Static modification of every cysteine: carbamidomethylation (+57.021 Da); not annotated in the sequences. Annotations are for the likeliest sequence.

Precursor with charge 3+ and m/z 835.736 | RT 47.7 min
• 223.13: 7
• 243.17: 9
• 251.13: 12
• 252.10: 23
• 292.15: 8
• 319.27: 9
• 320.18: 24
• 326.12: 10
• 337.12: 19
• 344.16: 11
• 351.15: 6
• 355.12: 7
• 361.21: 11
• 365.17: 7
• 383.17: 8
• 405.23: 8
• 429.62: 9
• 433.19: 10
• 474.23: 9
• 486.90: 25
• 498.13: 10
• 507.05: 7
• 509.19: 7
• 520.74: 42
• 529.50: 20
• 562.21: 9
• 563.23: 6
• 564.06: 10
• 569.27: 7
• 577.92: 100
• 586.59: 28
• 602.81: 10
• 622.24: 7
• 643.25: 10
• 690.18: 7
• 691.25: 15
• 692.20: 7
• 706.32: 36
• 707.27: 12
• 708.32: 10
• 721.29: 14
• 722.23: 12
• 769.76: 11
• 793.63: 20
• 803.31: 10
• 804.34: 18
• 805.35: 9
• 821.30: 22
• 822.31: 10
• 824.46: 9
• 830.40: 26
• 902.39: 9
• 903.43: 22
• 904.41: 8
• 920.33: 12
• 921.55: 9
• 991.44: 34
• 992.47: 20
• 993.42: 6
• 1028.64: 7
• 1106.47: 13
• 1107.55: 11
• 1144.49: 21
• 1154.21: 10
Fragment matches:
337.12,b3
355.12,b6^2+
361.21,y3
433.19,b4-NH3
474.23,y4
529.50,b9^2+ or y14^3+
690.18,b6-H2O
691.25,b6-NH3 or b12-H2O^2+
706.32,y6
707.27,y6 iso1
803.31,y7-H2O or b7-H2O
804.34,b7-NH3 or y7-NH3
821.30,y7
822.31,y7 iso1
902.39,b8-H2O
903.43,b8-NH3
904.41,b8-NH3 iso1
920.33,b8
991.44,y9
992.47,y9 iso1
1028.64,y18^2+
1106.47,y10
1107.55,y10 iso1
Candidate: QAHLEELVHNMPDGLDTMIGER (prob. 99%)
Elemental formula: C105H169N31O36S2; Calculated monoisotopic mass: 2504.1788 Da; Explained intensity: 37%; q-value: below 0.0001; Source protein: Uncharacterized ABC transporter ATP-binding protein YwjA (ywjA, P45861); Position in protein: 445-466; Protein's organism: Bacillus subtilis; Neutral mass: 2504.186 Da; Order not shown by the fragments: Q1-H3, L7-V8, H9-P12, G14-L15, T17-M18, G20-R22

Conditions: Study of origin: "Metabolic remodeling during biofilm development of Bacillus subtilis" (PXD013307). The sample under study is from Bacillus subtilis subsp. subtilis NCIB 3610 = ATCC 6051 = DSM 10. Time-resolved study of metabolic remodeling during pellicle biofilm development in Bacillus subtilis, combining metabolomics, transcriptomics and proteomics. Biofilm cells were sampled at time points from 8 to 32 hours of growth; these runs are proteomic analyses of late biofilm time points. Sample details: strain: NCIB 3610; material: pellicle biofilm cells; time: 28 h. The digest was prepared with trypsin. Fragmentation mode: HCD. Fragment m/z values are accurate only to about 0.5.